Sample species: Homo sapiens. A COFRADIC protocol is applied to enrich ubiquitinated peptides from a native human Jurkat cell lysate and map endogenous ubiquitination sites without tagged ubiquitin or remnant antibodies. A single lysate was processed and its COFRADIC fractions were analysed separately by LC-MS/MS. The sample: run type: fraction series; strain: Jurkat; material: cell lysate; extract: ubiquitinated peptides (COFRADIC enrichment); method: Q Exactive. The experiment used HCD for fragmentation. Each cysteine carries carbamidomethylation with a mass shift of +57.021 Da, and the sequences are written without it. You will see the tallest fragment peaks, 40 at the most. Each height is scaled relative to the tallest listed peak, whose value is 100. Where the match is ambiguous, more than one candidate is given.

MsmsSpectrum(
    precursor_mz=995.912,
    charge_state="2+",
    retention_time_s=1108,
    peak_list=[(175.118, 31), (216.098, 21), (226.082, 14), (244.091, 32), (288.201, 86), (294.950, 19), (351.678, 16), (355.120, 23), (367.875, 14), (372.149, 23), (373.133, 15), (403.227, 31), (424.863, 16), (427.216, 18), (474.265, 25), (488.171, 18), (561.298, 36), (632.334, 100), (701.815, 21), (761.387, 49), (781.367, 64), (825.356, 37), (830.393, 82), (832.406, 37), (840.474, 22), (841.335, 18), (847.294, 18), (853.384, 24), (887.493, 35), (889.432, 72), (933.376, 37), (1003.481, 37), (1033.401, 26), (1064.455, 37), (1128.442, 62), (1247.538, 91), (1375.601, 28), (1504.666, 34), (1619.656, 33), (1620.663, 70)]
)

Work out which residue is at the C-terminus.
Arginine [R].

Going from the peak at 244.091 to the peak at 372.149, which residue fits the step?
A gap of 128.058 fits glutamine (Q), residue mass 128.059.

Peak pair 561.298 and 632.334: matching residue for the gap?
The gap comes to 71.036. The residue that fits is alanine (A), residue mass 71.037.

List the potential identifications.
- NEQDEQDENGAEASADLR: 0.99

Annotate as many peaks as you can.
y1 +R (175.12), y2 +L (288.20), y3 +D (403.23), y4 +A (474.27), y5 +S (561.30), y6 +A (632.33), y8 +AE (832.41), y9 +G (889.43), y10 +N (1003.48), y12 +DE (1247.54), y13 +Q (1375.60), y15 +DE (1619.66), b2 +NE (244.09), b3 +Q (372.15), b2-H2O (226.08), b3-NH3 (355.12), a2 (216.10), int(EQD) (373.13)

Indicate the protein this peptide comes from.
Moesin (MSN, P26038), residues 478 to 495.